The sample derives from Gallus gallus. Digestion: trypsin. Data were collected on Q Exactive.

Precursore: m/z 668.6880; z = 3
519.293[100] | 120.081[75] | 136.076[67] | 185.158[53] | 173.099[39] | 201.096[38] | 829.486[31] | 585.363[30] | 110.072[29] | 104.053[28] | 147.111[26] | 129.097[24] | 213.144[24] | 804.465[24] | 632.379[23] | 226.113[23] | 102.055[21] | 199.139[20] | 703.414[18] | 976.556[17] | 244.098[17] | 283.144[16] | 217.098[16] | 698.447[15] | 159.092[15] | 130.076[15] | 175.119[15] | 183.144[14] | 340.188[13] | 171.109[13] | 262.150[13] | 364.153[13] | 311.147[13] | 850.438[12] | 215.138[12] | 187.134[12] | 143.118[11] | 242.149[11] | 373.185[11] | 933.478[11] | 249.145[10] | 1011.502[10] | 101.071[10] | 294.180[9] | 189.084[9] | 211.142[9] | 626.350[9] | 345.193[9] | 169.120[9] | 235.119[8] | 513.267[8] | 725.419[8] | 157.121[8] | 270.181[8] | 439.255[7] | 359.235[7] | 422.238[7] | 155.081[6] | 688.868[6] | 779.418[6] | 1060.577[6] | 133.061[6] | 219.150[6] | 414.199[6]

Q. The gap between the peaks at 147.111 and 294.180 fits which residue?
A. Between the peaks lies a gap of 147.069, matching phenylalanine (F), for which the residue mass is 147.068.

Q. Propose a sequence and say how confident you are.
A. IVGLDQVAGMSETALPGAFK
Probability correct: 99%
Lower-ranked matches: none close

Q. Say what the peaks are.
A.
147.11 y1
294.18 y2
422.24 y4
519.29 y5
632.38 y6
703.41 y7
804.47 y8
270.18 b3
626.35 b6
725.42 b7
373.19 internal PGAF
414.20 internal GLDQ
101.07 immonium Q
102.06 immonium E
104.05 immonium M
120.08 immonium F

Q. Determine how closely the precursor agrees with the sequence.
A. Theoretical m/z = 668.6872, thus error = +1.2 ppm.

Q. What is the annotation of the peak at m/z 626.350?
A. m/z 626.350 is identified as b6, representing the first 6 residues (IVGLDQ), charge 1+.

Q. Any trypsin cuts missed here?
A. The peptide contains none.

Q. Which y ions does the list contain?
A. y1, y2, y4, y5, y6, y7 and y8.